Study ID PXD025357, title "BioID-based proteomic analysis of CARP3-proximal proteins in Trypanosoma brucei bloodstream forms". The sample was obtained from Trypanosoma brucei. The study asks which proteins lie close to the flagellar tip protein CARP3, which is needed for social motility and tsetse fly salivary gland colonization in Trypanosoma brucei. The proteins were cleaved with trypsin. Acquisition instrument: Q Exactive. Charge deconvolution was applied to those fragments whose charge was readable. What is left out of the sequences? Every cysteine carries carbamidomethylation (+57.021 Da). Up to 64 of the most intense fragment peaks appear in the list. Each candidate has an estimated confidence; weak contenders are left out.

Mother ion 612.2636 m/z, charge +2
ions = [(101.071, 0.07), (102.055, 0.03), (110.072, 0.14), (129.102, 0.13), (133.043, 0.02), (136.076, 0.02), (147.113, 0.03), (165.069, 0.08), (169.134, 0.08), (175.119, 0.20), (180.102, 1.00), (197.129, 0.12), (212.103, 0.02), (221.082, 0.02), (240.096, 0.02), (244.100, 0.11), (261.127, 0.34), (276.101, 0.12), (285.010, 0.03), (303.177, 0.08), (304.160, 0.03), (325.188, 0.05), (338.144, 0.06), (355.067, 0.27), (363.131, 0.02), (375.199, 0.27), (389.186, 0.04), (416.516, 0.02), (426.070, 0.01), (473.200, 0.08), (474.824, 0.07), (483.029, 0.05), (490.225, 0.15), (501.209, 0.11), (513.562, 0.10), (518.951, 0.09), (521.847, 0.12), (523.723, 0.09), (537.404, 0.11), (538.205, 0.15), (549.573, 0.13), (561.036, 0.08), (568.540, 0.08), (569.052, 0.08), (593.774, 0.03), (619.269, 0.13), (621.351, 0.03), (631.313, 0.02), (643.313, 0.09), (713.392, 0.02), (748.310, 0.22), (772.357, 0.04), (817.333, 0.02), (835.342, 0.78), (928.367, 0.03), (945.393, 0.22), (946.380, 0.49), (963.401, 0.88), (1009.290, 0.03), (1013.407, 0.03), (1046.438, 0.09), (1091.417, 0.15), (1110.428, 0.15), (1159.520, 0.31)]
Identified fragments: 175.119 is y(1), 304.160 is y(2), 375.199 is y(3), 490.225 is y(4), 619.269 is y(5), 748.310 is y(6), 835.342 is y(7), 963.401 is y(8), 1110.428 is y(9), 261.127 is b(2), 389.186 is b(3), 473.200 is y(4)-NH3, 817.333 is y(7)-H2O, 945.393 is y(8)-H2O, 946.380 is y(8)-NH3, 1046.438 is y(9)-CH4SO, 197.129 is b(2)-CH4SO, 325.188 is b(3)-CH4SO, 276.101 is internal M[Oxidation]Q, 363.131 is internal M[Oxidation]QS, 101.071 is imm(Q), 102.055 is imm(E)
Top hit: IM[Oxidation]QSEEDAER, 99%
Modified residues: oxidation on M2 | Formula: C47H78N14O22S | Error: -0.8 ppm | Cleavages seen: 9 of 9 | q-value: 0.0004 | Protein: Uncharacterized protein (Tb04.3I12.90, Q583G4) | Species: Trypanosoma brucei | Precursor neutral mass: 1222.513 Da | Order not shown by the fragments: none